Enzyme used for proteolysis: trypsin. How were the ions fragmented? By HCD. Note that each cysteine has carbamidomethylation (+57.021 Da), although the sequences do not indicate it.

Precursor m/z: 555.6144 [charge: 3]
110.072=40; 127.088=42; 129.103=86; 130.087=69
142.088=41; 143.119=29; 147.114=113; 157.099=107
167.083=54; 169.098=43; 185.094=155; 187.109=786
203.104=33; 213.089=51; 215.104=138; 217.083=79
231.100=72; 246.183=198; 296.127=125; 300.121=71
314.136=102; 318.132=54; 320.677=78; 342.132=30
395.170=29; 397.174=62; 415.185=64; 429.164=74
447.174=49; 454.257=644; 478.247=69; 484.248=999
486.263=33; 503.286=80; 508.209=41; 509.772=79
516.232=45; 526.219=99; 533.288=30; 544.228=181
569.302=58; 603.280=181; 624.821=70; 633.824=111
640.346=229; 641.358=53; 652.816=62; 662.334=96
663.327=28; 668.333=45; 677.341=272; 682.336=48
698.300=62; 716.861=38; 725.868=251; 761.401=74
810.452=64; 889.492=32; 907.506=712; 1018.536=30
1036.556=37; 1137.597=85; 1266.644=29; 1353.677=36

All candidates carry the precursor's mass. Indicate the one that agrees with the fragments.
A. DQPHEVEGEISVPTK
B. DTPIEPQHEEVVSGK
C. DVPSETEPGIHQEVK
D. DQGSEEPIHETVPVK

Answer: C

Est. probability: 99%
Matched peaks: {"immonium H": 110.072, "y1-H2O": 129.103, "y1-NH3": 130.087, "y1": 147.114, "internal-PS-CO": 157.099, "internal-PS-H2O": 167.083, "internal-PS": 185.094, "a2": 187.109, "internal-ET-CO": 203.104, "internal-ET-H2O": 213.089, "b2": 215.104, "internal-SE": 217.083, "internal-ET": 231.100, "y2": 246.183, "internal-PSE-H2O": 296.127, "internal-SET-H2O": 300.121, "internal-PSE": 314.136, "internal-SET": 318.132, "y5^2+": 320.677, "internal-HQE": 395.170, "internal-PSET": 415.185, "internal-SETE": 447.174, "y8^2+": 454.257, "y13^3+": 484.248, "y4-NH3": 486.263, "y4": 503.286, "y9-H2O^2+": 509.772, "internal-PGIHQ": 533.288, "internal-PSETE": 544.228, "y10^2+": 569.302, "y11-H2O^2+": 624.821, "y11^2+": 633.824, "y5": 640.346, "internal-PGIHQE": 662.334, "y12-H2O^2+": 668.333, "y12^2+": 677.341, "y13-H2O^2+": 716.861, "y13^2+": 725.868, "y7": 810.452, "y8-H2O": 889.492, "y8": 907.506, "y9-H2O": 1018.536, "y9": 1036.556, "y10": 1137.597, "y11": 1266.644, "y12": 1353.677}